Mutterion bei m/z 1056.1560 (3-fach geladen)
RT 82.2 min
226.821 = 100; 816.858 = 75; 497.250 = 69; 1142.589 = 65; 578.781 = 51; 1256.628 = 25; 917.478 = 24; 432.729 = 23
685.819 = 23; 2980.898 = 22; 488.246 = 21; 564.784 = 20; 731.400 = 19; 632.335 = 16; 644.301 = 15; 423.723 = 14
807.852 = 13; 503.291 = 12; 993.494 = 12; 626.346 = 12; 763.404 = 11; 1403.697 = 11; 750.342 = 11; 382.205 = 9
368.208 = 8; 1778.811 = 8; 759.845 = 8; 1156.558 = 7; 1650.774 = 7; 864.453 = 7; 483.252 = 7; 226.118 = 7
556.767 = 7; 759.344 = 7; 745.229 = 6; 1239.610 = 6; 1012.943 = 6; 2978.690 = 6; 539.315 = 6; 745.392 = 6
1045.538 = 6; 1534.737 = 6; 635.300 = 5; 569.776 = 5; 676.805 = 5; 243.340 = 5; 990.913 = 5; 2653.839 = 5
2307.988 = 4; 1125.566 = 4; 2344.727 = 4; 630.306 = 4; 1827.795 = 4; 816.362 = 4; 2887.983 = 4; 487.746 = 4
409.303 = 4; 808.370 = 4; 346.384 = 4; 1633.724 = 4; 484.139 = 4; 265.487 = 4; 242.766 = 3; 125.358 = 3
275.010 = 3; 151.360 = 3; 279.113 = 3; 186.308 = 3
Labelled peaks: y4 (503.29), y5 (632.34), y6 (731.40), y7 (917.48), y8 (1045.54), y9 (1142.59), y10 (1256.63), y11 (1403.70), y12 (1534.74), y14 (1778.81), b2 (539.32), b3 (626.35), b4 (763.40), b4^2 (382.21), b5 (864.45), b5^2 (432.73), b6 (993.49), b6^2 (497.25), b7 (1156.56), b7^2 (578.78), b8^2 (644.30), b10^2 (759.34), b11^2 (816.86), b14^2 (1012.94), y9-NH3 (1125.57), y10-NH3 (1239.61), b4-H2O (745.39), b5-H2O^2 (423.72), b6-H2O^2 (488.25), b7-H2O^2 (569.78), b8-H2O^2 (635.30), b9-H2O^2 (685.82), b10-H2O^2 (750.34), b11-H2O^2 (807.85), int PQ (226.12), int MF (279.11), b10^2 M+1 (759.85)
Assignment: [+304.2071]-AYSHTEYMTEDMFNPQWVETQVR (almost certain)
Calculated monoisotopic mass: 3165.4497 Da | Share of listed intensity explained: 70% | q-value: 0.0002 | Measured neutral mass: 3165.446 Da | Residues the ladder does not order: A1-Y2, T20-R23

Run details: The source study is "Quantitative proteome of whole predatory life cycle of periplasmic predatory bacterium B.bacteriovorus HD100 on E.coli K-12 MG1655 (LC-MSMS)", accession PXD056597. Sample: Bdellovibrio bacteriovorus HD100. The sample: strain: HD100 and K-12 MG1655; material: cell pellet; genotype: wild type; medium: Ca/HEPES buffer. enzyme=trypsin. Instrument for these spectra: Orbitrap Fusion Lumos.